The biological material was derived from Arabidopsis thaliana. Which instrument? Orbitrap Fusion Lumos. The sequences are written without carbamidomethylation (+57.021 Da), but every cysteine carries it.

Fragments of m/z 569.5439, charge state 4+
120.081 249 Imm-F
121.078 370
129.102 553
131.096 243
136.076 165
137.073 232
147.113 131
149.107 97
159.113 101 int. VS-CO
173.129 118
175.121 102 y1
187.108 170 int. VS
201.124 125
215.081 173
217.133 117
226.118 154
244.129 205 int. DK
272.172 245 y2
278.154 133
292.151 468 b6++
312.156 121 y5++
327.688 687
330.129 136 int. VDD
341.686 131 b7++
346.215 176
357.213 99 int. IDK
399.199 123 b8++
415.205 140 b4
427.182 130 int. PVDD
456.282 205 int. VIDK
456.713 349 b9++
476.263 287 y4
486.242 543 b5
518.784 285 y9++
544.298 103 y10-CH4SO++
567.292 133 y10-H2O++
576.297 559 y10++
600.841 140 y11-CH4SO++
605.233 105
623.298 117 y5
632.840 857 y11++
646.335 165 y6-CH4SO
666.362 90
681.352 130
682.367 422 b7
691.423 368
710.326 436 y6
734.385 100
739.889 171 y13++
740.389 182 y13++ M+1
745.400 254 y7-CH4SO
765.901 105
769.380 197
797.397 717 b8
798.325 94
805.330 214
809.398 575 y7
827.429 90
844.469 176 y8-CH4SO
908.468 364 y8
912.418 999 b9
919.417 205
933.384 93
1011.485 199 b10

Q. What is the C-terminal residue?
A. R, that is, arginine.

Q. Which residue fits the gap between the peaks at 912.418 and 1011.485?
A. The step is 99.067; valine (V) has residue mass 99.068 and matches it.

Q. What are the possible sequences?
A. SGNRAPVDDVIDKVVSM(ox)GFPR, probability 99%

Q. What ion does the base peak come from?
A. m/z 912.418 = b9; the first 9 residues (SGNRAPVDD), charge 1+.

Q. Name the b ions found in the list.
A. b4, b5, b6, b7, b8, b9 and b10.